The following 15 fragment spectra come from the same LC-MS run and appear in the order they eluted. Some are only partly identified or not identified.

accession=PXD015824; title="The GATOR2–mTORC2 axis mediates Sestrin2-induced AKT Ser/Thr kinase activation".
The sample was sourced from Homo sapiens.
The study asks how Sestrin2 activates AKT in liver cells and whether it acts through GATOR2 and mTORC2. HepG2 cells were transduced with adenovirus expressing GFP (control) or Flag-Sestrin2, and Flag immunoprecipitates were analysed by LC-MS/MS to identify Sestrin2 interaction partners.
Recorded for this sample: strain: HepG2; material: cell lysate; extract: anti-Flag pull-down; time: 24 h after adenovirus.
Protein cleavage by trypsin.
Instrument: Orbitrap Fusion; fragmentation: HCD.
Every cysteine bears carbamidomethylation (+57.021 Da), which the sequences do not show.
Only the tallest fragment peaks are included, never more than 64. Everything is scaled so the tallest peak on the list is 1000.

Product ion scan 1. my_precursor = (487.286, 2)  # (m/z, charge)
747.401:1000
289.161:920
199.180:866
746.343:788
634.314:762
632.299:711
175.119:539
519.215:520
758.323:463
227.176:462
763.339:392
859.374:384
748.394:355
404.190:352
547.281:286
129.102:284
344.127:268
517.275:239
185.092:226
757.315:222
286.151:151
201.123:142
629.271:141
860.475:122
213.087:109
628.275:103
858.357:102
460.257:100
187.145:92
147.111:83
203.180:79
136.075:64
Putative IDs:
1. ILISSGQQK (prob. 95%)
PTMs: none
Explained intensity: 35%
Bonds covered: 6 of 8
Explained peaks:
- y1-H2O, 129.102
- y1, 147.111
- a2, 199.180
- b2, 227.176
- y4, 460.257
- y5, 547.281
- y6, 634.314
- y7, 747.401
- y8, 860.475

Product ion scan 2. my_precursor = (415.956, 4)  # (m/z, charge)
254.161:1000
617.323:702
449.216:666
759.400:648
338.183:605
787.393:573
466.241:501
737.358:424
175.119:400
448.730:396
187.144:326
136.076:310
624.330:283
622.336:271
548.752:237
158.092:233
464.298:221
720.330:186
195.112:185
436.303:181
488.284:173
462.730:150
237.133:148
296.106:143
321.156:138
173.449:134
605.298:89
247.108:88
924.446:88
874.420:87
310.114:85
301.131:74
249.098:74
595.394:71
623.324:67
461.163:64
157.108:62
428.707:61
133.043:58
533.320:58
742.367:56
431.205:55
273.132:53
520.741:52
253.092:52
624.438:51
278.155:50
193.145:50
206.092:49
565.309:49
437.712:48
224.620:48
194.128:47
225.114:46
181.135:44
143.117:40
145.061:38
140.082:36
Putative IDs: not identified

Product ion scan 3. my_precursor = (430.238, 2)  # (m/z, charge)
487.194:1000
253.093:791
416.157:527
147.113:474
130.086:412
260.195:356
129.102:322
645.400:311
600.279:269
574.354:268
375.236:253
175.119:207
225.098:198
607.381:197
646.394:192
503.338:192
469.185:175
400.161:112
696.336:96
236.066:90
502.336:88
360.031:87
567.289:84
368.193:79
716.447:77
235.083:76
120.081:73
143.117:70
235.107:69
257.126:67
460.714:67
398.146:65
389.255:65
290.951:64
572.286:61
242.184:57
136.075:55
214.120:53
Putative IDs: unassigned

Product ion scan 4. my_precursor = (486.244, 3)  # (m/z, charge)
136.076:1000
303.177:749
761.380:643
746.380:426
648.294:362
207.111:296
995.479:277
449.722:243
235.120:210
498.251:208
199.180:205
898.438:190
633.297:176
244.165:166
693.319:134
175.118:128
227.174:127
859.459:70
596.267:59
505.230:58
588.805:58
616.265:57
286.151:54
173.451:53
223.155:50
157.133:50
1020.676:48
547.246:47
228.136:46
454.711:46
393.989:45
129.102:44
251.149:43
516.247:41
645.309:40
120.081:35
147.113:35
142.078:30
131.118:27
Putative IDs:
1. YAINPHLTEDQR (prob. 99%)
PTMs: none
Explained intensity: 70%
Bonds covered: 7 of 11
Explained peaks:
- immonium Y, 136.076
- y1, 175.118
- a2, 207.111
- int HL-CO, 223.155
- int IN, 228.136
- int PH, 235.120
- int HL, 251.149
- y2-NH3, 286.151
- y2, 303.177
- y7++, 449.722
- y8++, 498.251
- y4, 547.246
- b11-NH3++, 633.297
- y5, 648.294
- int PHLTED, 693.319
- y6, 761.380
- y7, 898.438

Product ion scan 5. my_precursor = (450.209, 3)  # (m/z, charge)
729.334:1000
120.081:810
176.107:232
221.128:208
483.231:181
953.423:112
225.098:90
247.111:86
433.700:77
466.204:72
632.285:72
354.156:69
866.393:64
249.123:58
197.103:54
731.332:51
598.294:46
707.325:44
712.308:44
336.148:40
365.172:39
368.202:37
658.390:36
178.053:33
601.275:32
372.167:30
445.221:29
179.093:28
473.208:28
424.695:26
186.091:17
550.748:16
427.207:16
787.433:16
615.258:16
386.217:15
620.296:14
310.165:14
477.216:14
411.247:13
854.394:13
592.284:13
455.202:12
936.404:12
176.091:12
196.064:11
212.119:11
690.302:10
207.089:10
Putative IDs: not identified

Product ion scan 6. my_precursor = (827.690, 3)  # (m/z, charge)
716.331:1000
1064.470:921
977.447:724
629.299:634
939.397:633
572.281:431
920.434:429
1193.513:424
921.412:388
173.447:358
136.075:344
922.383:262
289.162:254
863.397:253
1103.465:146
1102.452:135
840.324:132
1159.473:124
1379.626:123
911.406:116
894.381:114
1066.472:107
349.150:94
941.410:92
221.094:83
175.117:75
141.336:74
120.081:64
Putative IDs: unidentified
A peptide near this m/z would explain some peaks: QDHPSSMGVYGQESGGFSGPGENR, 3+, precursor 827.36. Ions: y1 175.117, y2 289.162, y5 572.281, y6 629.299, y7 716.331, y8 863.397, b9 939.397, y10 977.447, y11 1064.470, y12 1193.513

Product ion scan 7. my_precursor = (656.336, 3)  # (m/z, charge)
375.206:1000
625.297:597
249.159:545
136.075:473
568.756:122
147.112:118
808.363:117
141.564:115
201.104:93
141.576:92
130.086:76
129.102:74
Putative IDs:
1. LYEQHHVVQDMLVPMK (prob. 70%)
2. anything else (prob. 30%)
Explained peaks:
- y1-H2O, 129.102
- y1-NH3, 130.086
- immonium Y, 136.075
- y1, 147.112
- a2, 249.159
- y3, 375.206
- b10++, 625.297
- b6, 808.363

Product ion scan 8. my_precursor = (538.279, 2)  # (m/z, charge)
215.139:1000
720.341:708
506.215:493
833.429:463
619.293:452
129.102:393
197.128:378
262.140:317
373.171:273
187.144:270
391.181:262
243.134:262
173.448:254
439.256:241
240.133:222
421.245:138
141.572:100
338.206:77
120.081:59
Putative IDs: no peptide assigned

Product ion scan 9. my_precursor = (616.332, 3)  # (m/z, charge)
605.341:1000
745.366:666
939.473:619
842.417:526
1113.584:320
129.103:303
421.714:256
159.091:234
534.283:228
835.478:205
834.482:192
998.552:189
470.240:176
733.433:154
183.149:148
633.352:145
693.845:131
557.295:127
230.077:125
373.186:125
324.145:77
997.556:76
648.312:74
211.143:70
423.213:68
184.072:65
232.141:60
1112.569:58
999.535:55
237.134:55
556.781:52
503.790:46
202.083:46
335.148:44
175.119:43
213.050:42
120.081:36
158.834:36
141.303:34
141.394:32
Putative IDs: unknown

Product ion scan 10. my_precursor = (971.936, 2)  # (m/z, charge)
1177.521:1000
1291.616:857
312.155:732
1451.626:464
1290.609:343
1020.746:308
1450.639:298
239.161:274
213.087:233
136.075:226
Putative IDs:
1. ETVYCLNDDDETEVLK (prob. 60%)
2. anything else (prob. 40%)
Explained peaks:
- immonium Y, 136.075
- b2-H2O, 213.087
- b3-H2O, 312.155
- y10, 1177.521
- y11, 1290.609
- y12, 1450.639

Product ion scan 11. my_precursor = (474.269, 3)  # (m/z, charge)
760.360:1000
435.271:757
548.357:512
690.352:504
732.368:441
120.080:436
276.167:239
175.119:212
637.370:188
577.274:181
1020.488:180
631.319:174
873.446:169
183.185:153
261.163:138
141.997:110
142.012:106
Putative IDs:
1. MALRACGLIIFR (prob. 90%)
PTMs: only the fixed ones
Explained intensity: 64%
Bonds covered: 4 of 11
Explained peaks:
- immonium F, 120.080
- y1, 175.119
- y3, 435.271
- y4, 548.357
- a7, 732.368
- b7, 760.360
- b8, 873.446

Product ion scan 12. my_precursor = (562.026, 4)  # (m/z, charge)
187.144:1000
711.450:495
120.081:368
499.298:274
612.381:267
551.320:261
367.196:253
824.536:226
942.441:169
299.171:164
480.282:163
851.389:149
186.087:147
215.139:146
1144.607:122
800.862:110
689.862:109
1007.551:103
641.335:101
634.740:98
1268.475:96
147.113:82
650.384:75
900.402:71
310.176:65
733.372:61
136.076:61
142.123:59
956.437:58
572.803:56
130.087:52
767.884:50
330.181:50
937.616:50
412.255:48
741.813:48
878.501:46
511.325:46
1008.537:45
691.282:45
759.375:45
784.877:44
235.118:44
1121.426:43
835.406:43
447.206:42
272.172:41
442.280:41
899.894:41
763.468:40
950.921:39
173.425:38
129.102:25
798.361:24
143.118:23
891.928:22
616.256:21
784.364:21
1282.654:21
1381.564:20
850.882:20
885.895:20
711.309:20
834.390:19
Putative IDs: no confident match

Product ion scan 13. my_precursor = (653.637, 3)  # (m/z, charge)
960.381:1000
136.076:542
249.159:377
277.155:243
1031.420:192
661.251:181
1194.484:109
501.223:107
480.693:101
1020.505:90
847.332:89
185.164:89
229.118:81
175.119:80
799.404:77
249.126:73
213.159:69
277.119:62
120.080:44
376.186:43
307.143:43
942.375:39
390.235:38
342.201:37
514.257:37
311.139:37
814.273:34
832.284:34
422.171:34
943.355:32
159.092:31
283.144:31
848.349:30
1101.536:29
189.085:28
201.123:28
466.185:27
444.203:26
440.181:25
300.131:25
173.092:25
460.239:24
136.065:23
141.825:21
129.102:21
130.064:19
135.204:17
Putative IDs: none found

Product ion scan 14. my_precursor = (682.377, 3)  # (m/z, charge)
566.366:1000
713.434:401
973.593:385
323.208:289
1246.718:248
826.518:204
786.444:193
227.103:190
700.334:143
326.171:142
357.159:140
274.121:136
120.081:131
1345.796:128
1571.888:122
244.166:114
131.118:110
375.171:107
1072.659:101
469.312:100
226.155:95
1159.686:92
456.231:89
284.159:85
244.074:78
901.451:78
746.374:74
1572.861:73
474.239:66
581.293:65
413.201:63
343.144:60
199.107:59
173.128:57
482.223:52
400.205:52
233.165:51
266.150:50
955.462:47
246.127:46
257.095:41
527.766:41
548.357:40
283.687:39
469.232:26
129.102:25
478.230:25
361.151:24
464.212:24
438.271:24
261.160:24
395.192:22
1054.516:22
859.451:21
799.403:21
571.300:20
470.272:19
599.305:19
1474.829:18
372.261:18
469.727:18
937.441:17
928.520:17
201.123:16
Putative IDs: unidentified

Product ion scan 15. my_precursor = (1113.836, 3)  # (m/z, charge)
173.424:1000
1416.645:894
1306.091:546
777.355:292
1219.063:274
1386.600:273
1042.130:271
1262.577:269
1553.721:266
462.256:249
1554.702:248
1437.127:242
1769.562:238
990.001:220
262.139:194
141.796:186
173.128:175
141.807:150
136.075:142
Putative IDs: unidentified